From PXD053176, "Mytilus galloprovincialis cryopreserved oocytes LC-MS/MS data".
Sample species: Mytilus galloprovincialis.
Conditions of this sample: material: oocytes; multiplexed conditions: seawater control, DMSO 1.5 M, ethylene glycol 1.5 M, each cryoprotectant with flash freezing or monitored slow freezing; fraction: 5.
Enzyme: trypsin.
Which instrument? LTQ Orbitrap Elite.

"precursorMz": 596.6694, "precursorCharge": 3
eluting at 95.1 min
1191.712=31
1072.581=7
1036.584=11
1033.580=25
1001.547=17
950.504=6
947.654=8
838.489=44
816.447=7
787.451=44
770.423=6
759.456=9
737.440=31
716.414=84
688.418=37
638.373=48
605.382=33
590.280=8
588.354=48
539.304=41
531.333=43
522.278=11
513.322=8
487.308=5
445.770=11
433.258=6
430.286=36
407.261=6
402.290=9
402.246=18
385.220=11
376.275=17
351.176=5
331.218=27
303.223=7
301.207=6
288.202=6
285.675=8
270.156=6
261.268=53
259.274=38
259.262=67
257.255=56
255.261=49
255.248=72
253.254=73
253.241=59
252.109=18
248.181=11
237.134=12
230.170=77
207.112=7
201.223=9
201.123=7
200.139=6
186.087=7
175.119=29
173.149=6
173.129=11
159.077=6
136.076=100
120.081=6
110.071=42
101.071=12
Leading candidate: [+229.1629]-TVTGQAYTVVHNLR 99%
Mods: a TMT 6/10/11-plex tag on the N-terminus | Molecular formula: C76[13C]4H131N22[15N]O23 | Bond coverage: 13 of 13 | Taxon: Mytilus galloprovincialis | Observed mass: 1786.986 Da
Labelled peaks:
175.119  y1
288.202  y2
402.246  y3
539.304  y4
270.156  y4^2
638.373  y5
737.440  y6
838.489  y7
1001.547  y8
1072.581  y9
331.218  b1
430.286  b2
531.333  b3
588.354  b4
716.414  b5
787.451  b6
385.220  y3-NH3
522.278  y4-NH3
513.322  b3-H2O
770.423  b6-NH3
303.223  a1
402.290  a2
688.418  a5
759.456  a6
159.077  internal-TG
173.129  internal-VT-CO
186.087  internal-GQ
201.123  internal-VT
237.134  internal-VH
252.109  internal-HN
351.176  internal-VHN
101.071  immonium Q
110.071  immonium H
136.076  immonium Y
230.170  cleaved tag